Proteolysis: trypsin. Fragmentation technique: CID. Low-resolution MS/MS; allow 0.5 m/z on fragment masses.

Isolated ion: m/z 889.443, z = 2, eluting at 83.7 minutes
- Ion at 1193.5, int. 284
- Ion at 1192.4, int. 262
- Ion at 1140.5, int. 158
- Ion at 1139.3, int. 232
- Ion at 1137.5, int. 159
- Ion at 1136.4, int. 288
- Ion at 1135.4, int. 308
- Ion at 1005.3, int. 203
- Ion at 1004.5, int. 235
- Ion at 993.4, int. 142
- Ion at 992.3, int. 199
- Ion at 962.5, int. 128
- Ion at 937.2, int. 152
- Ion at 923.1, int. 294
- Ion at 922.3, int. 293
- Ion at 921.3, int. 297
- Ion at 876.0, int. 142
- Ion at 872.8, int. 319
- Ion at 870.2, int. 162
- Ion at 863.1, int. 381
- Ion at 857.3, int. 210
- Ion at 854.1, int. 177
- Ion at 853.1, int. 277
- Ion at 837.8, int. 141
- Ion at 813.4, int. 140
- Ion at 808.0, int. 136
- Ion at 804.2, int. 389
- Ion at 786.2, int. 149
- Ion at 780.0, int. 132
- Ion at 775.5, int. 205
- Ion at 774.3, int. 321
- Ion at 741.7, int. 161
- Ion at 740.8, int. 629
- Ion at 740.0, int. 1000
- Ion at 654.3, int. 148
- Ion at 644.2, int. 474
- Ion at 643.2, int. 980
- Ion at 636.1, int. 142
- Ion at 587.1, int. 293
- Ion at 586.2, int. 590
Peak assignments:
mz,ion
586.2,y4
643.2,y5
774.3,y6
921.3,y7
992.3,y8
1139.3,y9
740.0,y12^2+
804.2,y13^2+
786.2,b7
857.3,b8
1004.5,b9
1135.4,b10
1192.4,b11
587.1,y4 isotope
644.2,y5 isotope
775.5,y6 isotope
993.4,y8 isotope
1140.5,y9 isotope
Peptide: GLEPIEFAFMGPQWR (0.99)
Chemical formula: C84H120N20O21S
Calculated mass: 1776.8658 Da
Matched intensity: 57%
Backbone bonds with an ion: 8 of 14
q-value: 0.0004